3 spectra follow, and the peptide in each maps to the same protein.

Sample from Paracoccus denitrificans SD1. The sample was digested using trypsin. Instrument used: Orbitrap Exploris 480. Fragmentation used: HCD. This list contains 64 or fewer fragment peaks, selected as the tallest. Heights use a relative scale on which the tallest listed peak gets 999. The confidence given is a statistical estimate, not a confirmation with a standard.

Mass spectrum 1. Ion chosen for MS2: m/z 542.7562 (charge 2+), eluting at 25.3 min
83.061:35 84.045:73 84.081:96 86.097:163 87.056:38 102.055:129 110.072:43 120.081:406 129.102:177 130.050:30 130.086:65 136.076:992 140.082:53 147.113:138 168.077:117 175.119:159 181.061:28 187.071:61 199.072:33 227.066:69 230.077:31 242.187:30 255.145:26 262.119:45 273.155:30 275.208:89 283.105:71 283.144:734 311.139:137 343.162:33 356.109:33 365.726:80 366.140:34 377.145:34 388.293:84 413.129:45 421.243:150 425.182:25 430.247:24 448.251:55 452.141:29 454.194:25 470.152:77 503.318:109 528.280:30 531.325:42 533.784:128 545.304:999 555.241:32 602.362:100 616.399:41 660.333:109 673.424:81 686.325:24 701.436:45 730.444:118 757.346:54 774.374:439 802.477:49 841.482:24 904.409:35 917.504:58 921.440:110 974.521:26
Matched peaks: 175.119 y1+ +R, 448.251 y4+ +SSV, 545.304 y5+ +P, 273.155 y5++, 660.333 y6+ +D, 774.374 y7+ +N, 921.440 y8+ +F, 311.139 b2+ +YF, 425.182 b3+ +N, 528.280 y5-NH3+, 757.346 y7-NH3+, 904.409 y8-NH3+, 283.144 a2+, 230.077 int. ND, 262.119 int. FN, 377.145 int. FND, 87.056 immonium N, 120.081 immonium F, 136.076 immonium Y
Peptide: YFNDPSSVR (0.99)

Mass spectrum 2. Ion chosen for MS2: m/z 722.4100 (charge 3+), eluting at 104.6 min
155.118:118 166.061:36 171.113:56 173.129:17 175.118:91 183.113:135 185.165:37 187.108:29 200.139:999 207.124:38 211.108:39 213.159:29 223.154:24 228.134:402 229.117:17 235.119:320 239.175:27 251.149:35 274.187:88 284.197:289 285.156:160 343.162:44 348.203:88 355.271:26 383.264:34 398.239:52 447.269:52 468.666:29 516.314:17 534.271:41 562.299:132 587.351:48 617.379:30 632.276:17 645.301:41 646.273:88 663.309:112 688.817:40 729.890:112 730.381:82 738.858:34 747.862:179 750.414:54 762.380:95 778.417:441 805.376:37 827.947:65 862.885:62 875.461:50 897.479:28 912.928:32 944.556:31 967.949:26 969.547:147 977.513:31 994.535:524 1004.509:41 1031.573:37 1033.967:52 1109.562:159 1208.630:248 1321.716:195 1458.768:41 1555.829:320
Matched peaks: 175.118 y1+ +R, 274.187 y2+ +V, 516.314 y4+ +EI, 587.351 y5+ +A, 750.414 y6+ +Y, 897.479 y7+ +F, 994.535 y8+ +P, 1109.562 y9+ +D, 1208.630 y10+ +V, 1321.716 y11+ +I, 1458.768 y12+ +H, 729.890 y12++, 1555.829 y13+ +P, 778.417 y13++, 827.947 y14++ +V, 969.547 y17++ +GII, 228.134 b2+ +NI, 285.156 b3+ +G, 398.239 b4+ +I, 977.513 y8-NH3+, 211.108 b2-NH3+, 200.139 a2+, 171.113 int. IG, 185.165 int. IV-CO, 207.124 int. PH-CO, 213.159 int. IV, 223.154 int. HI-CO, 235.119 int. PH, 251.149 int. HI, 284.197 int. IGI, 348.203 int. PHI, 383.264 int. GIIV, 447.269 int. IVPH, 562.299 int. PHIVD
Peptide: NIGIIVPHIVDPFYAEIVR (0.99)

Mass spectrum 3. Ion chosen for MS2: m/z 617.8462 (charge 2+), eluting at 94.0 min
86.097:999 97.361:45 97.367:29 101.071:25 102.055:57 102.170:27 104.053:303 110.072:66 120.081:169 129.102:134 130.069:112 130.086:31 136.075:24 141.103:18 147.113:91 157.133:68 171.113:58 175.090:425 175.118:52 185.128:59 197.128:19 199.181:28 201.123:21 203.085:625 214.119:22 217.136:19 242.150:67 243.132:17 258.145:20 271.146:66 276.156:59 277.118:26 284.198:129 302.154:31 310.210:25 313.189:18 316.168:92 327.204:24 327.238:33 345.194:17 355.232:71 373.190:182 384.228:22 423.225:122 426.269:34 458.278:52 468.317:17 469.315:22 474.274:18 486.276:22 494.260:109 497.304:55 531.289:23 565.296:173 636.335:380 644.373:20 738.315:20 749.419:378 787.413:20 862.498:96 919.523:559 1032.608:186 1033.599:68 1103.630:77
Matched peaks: 147.113 y1+ +K, 276.156 y2+ +E, 423.225 y3+ +F, 494.260 y4+ +A, 565.296 y5+ +A, 636.335 y6+ +A, 749.419 y7+ +I, 862.498 y8+ +L, 919.523 y9+ +G, 1032.608 y10+ +I, 203.085 b2+ +MA, 316.168 b3+ +I, 373.190 b4+ +G, 486.276 b5+ +L, 129.102 y1-H2O+, 130.086 y1-NH3+, 258.145 y2-H2O+, 175.090 a2+, 345.194 a4+, 458.278 a5+, 157.133 int. AI-CO, 171.113 int. IG, 185.128 int. AI, 214.119 int. AAA, 242.150 int. AIG, 277.118 int. FE, 284.198 int. IGL, 327.204 int. IAAA, 355.232 int. AIGL, 86.097 immonium L/I, 102.055 immonium E, 104.053 immonium M, 120.081 immonium F
Peptide: MAIGLIAAAFEK (0.99)

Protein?
Periplasmic binding protein/LacI transcriptional regulator (Pden_4846, A1BBL2).

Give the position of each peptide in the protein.
YFNDPSSVR (26-34), NIGIIVPHIVDPFYAEIVR (66-84), MAIGLIAAAFEK (254-265).

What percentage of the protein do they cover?
Sequence coverage: 40/340 residues, 12%.